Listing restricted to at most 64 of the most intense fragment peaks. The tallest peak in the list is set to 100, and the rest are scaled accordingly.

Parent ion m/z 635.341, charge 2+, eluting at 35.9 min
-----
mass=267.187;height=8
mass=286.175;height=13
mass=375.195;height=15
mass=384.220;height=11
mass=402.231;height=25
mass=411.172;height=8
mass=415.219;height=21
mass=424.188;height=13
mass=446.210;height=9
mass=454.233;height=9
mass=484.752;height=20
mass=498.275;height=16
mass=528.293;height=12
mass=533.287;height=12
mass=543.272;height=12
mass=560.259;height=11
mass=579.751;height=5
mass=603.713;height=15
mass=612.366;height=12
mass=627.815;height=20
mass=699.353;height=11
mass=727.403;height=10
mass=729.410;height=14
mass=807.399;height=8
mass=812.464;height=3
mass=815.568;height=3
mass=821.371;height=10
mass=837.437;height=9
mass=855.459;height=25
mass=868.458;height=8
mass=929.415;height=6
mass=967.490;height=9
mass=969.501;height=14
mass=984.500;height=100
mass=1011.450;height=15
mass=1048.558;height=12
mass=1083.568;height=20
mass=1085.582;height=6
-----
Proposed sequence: SVVEQDPLPGTK (0.99)
Chemical formula: C55H92N14O20
Monoisotopic mass: 1268.6612 Da
Matched intensity: 54%
Backbone bonds with an ion: 6 of 11
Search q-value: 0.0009
Observed mass: 1268.667 Da
Order not fixed by the main ion series: S1-V2, P7-L8, P9-K12
Identified fragments:
286.175	b3
384.220	y4-18
402.231	y4
415.219	b4
454.233	int QDPL
533.287	y10-18^2
543.272	b5
612.366	y6
727.403	y7
837.437	y8-18
855.459	y8
868.458	b8
967.490	y9-17
984.500	y9
1083.568	y10

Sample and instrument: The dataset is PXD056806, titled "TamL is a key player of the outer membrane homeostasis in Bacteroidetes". The sample was obtained from Flavobacterium johnsoniae. Recorded for this sample: medium: CYE medium. Proteins were cut into peptides with trypsin. Acquired on timsTOF Pro.